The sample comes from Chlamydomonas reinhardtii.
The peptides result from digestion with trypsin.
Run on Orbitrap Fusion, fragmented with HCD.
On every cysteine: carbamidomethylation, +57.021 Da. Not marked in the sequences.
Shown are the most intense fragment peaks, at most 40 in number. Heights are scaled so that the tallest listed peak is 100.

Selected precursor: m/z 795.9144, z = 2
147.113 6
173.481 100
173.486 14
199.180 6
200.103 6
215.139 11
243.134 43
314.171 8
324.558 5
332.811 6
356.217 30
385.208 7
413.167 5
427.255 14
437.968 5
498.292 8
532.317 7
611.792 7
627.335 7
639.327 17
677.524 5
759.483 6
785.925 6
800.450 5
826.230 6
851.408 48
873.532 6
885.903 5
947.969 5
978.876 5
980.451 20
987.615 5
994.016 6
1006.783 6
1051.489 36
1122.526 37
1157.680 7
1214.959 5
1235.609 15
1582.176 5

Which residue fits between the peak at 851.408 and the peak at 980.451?
A gap of 129.043 fits glutamate (E), residue mass 129.043.

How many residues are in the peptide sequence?
A total of 14 residues.

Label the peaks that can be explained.
215.139 → a2
243.134 → b2
356.217 → b3
385.208 → int. LAAE
413.167 → int. AEPD
427.255 → int. EILA
639.327 → y5
851.408 → y7
980.451 → y8
1051.489 → y9
1122.526 → y10
1235.609 → y11

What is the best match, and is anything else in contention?
LEILAAEPDMYVAR
How sure: 0.99
Alternatives: nothing close